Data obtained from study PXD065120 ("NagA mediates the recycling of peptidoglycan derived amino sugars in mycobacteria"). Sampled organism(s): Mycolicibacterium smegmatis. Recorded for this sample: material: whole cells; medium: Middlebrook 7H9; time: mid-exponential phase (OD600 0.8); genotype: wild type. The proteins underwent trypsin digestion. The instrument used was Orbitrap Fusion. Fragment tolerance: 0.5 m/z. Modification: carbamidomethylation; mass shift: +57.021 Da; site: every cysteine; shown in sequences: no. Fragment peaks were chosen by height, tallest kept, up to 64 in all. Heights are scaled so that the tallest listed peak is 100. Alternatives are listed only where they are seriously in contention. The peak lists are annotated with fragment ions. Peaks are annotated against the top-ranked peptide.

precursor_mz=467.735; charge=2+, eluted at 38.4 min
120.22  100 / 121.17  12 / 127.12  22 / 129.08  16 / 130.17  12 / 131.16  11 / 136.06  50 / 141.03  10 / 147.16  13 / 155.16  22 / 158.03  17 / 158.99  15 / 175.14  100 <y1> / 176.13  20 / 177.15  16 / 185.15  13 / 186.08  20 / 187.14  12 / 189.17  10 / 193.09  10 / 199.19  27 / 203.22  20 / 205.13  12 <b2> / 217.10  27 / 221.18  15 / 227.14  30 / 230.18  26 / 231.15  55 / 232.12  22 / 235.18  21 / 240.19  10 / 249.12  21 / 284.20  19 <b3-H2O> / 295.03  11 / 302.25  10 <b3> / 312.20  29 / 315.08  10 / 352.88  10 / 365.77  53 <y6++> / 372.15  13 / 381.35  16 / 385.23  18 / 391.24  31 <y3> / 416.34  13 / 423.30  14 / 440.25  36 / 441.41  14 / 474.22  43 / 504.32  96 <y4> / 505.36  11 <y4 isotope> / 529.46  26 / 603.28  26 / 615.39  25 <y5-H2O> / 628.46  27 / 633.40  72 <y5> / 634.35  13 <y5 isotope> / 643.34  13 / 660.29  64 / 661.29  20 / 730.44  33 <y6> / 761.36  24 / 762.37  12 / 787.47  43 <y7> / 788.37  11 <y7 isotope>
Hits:
1. FGPELTDR: 0.99
Matched intensity: 32%
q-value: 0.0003
Neutral mass: 933.455 Da